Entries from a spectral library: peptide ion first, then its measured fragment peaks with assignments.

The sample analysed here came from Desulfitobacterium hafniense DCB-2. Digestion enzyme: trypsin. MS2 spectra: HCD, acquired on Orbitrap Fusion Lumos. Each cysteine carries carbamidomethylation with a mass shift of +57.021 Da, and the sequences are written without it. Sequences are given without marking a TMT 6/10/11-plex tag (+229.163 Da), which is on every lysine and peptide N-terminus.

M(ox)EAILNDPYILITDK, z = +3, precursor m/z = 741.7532
116.071 = 5% / 120.081 = 11% / 136.076 = 20% (immonium Y) / 178.251 = 12% / 185.092 = 8%
196.061 = 16% / 199.181 = 13% (int IL-28) / 227.176 = 9% (int IL) / 228.135 = 8% (int LN) / 230.078 = 10% (int ND)
230.171 = 56% (intact tag) / 231.150 = 18% / 233.129 = 50% (int PY-28) / 259.145 = 13% / 261.124 = 27% (int PY)
326.135 = 8% / 343.162 = 18% (int LND) / 345.689 = 6% / 374.209 = 9% (int PYI) / 376.151 = 7% (int DPY)
376.277 = 83% (y1) / 377.207 = 6% (b1) / 388.188 = 16% / 402.231 = 7% / 442.252 = 13% (b2-64)
459.225 = 12% / 475.732 = 12% / 491.304 = 41% (y2) / 493.281 = 16% / 506.250 = 18% (b2)
513.289 = 24% (b3-64) / 516.767 = 16% / 532.274 = 6% / 557.310 = 11% / 562.378 = 14%
565.294 = 14% / 574.341 = 5% (y3-18) / 577.287 = 41% (b3) / 589.295 = 25% / 592.352 = 100% (y3)
598.378 = 8% / 626.373 = 30% (b4-64) / 645.837 = 7% / 662.378 = 8% (a4) / 664.307 = 8%
690.372 = 91% (b4) / 705.437 = 54% (y4) / 739.457 = 16% (b5-64) / 762.494 = 7% / 777.390 = 7%
803.456 = 35% (b5) / 818.521 = 41% (y5) / 853.502 = 15% (b6-64) / 917.500 = 19% (b6) / 925.558 = 10%
931.606 = 9% (y6) / 951.502 = 6% / 968.528 = 64% (b7-64) / 985.554 = 6% / 1015.506 = 6% (b7-17)
1032.526 = 94% (b7) / 1229.648 = 6% / 1292.642 = 7% (b9) / 1293.645 = 11% (b9 isotope)
Match confidence: 99%

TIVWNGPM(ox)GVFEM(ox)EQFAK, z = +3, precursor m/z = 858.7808
120.081 = 16% (immonium F) / 159.092 = 5% (immonium W) / 178.253 = 20% / 195.077 = 5% / 196.061 = 4%
224.103 = 5% / 230.171 = 28% (intact tag) / 238.119 = 5% / 245.096 = 12% (int PM(ox)) / 259.075 = 11% (int EM(ox)-18)
277.086 = 9% (int EM(ox)) / 277.119 = 11% (int FE) / 302.118 = 11% (int GPM(ox)) / 303.224 = 4% (a1) / 324.120 = 5%
331.219 = 24% (b1) / 341.146 = 4% / 359.139 = 5% (int GPM(ox)G) / 360.157 = 4% / 373.192 = 7%
376.277 = 48% (y1) / 388.118 = 5% / 405.145 = 5% (int M(ox)EQ) / 416.309 = 11% (a2) / 424.155 = 7% (int FEM(ox))
426.293 = 4% (b2-18) / 430.213 = 6% / 444.304 = 54% (b2) / 447.315 = 59% (y2) / 450.762 = 6%
476.778 = 7% / 515.378 = 9% (a3) / 543.372 = 100% (b3) / 546.807 = 8% / 564.297 = 4%
594.383 = 54% (y3) / 596.343 = 5% / 604.855 = 6% / 701.457 = 9% (a4) / 705.416 = 15% (y4-17)
722.442 = 25% (y4) / 729.452 = 35% (b4) / 741.452 = 7% / 746.479 = 5% / 815.500 = 7% (a5)
833.475 = 7% (y5-18) / 843.495 = 42% (b5) / 851.485 = 19% (y5) / 855.494 = 6% / 882.506 = 11% (b6-18)
900.517 = 50% (b6) / 934.522 = 17% (y6-64) / 998.521 = 6% (y6) / 1045.557 = 5% / 1063.566 = 17% (y7-64)
1080.607 = 5% (b8-64) / 1120.602 = 5% / 1127.569 = 5% (y7) / 1137.630 = 9% (b9-64) / 1201.628 = 8% (b9)
1210.634 = 27% (y8-64) / 1236.697 = 5% (b10-64) / 1274.632 = 7% (y8) / 1300.691 = 4% (b10)
Match confidence: 99%